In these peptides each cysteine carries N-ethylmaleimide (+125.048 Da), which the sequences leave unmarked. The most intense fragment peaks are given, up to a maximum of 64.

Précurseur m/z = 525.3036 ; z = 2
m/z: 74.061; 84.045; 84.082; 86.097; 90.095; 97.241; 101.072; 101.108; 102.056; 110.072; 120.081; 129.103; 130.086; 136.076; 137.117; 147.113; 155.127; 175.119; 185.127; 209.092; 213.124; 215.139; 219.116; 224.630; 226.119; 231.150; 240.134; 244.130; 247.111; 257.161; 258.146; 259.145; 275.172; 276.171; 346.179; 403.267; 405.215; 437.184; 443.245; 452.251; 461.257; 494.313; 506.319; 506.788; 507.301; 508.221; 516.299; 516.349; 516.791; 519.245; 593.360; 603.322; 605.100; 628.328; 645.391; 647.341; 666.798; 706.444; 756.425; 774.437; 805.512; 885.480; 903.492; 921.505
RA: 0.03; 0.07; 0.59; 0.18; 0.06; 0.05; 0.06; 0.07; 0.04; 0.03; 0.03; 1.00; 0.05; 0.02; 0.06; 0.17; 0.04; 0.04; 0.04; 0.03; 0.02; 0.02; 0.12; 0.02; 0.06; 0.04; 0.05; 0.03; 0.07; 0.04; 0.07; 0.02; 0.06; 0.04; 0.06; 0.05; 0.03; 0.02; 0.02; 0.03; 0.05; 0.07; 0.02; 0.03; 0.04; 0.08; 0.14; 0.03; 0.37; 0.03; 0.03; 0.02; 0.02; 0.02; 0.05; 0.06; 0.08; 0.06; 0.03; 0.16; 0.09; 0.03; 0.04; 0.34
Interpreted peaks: 147.11 -> y1 +K, 275.17 -> y2 +Q, 403.27 -> y3 +K, 516.35 -> y4 +L, 645.39 -> y5 +E, 774.44 -> y6 +E, 921.51 -> y7 +F, 461.26 -> y7++, 276.17 -> b2 +KF, 405.22 -> b3 +E, 647.34 -> b5 +EL, 903.49 -> b7 +KQ, 452.25 -> b7++, 129.10 -> y1-H2O, 130.09 -> y1-NH3, 257.16 -> y2-H2O, 258.15 -> y2-NH3, 756.43 -> y6-H2O, 259.15 -> b2-NH3, 885.48 -> b7-H2O, 443.25 -> b7-H2O++, 101.11 -> a1, 516.30 -> p-H2O++, 516.79 -> p-NH3++, 519.25 -> int FEEL, 84.05 -> imm E-H2O, 84.08 -> imm K-NH3, 86.10 -> imm L/I, 101.07 -> imm Q, 102.06 -> imm E, 120.08 -> imm F
Best hit: KFEELKQK
Estimated confidence: very high
Modified residues: none | Elemental formula: C48H80N12O14 | Monoisotopic mass: 1048.5917 Da | Bond coverage: 7 of 7 | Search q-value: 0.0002 | Protein: Polyadenylate-binding protein (pAbp, P21187) | Protein positions: 272-279 | Species: Drosophila melanogaster | Measured neutral mass: 1048.593 Da

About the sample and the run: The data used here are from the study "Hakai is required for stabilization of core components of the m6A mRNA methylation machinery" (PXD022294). The sample was obtained from Drosophila melanogaster. The sample: strain: S2R+; material: cells; silac mix: Hakai knockdown (heavy) vs lacZ control knockdown (light), forward. Cleavage enzyme: trypsin. Fragmentation: HCD; instrument: Q Exactive Plus.